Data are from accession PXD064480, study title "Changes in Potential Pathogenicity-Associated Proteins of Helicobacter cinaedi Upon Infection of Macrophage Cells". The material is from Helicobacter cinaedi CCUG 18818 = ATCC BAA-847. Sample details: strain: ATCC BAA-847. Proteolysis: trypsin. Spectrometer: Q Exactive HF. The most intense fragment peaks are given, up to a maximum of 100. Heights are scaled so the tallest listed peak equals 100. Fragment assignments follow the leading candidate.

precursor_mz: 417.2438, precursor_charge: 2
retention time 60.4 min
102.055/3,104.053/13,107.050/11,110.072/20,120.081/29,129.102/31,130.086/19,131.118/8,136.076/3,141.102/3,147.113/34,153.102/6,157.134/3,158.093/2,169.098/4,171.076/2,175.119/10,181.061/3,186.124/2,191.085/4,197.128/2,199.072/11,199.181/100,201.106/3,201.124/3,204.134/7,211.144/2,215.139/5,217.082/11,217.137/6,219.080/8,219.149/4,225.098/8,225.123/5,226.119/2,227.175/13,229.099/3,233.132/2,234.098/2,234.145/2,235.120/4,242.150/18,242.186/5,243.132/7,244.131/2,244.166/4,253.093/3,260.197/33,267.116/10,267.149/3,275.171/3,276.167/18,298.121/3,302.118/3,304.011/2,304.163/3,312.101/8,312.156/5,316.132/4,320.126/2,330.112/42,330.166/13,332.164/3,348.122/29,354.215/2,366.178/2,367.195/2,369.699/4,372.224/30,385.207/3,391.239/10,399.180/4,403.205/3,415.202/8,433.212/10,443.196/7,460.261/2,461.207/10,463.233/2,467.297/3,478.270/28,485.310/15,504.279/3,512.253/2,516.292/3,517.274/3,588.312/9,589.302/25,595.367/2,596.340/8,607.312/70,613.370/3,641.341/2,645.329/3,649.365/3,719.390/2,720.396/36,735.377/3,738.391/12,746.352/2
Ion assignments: 102.055: immonium E, 104.053: immonium M, 129.102: y1-H2O, 130.086: y1-NH3, 147.113: y1, 199.181: a2, 227.175: b2, 242.186: y2-H2O, 260.197: y2, 304.163: y5 2+, 312.156: int IES-H2O, 330.112: int ESM-H2O, 330.166: int IES, 332.164: int SMI, 348.122: int ESM, 391.239: y3, 460.261: y4-H2O, 461.207: int IESM, 478.270: y4, 589.302: y5-H2O, 607.312: y5, 720.396: y6
Match: LIESMIK
Estimated confidence: 0.99
Elemental formula: C37H68N8O11S | Error: +0.3 ppm | Explained intensity: 54% | Backbone bonds with an ion: 6 of 6 | Taxon: Helicobacter cinaedi | Precursor neutral mass: 832.473 Da | Order not fixed by the main ion series: none